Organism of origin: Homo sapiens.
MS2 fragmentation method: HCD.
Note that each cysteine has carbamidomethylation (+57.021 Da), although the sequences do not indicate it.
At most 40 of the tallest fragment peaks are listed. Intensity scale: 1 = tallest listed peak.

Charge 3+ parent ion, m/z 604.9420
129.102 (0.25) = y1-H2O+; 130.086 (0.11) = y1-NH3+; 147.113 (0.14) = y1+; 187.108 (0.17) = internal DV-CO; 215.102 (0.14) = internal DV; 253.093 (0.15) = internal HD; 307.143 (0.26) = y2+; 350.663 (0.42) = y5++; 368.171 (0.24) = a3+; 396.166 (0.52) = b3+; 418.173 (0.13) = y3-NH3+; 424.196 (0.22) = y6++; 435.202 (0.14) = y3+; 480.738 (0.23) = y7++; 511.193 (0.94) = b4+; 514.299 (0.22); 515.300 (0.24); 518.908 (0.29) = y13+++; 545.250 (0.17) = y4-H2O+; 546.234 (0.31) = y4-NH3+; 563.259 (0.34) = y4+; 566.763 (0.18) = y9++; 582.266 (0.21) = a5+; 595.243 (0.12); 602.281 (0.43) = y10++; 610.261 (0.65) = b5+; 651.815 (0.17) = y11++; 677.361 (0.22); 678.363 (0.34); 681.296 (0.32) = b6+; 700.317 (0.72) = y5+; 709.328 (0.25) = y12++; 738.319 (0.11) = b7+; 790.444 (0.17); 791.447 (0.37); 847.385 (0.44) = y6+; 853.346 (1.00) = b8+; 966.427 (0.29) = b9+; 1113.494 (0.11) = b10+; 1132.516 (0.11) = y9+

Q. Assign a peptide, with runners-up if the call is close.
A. (pyro)-QFHDVAGDIFHQQCK, probability 99%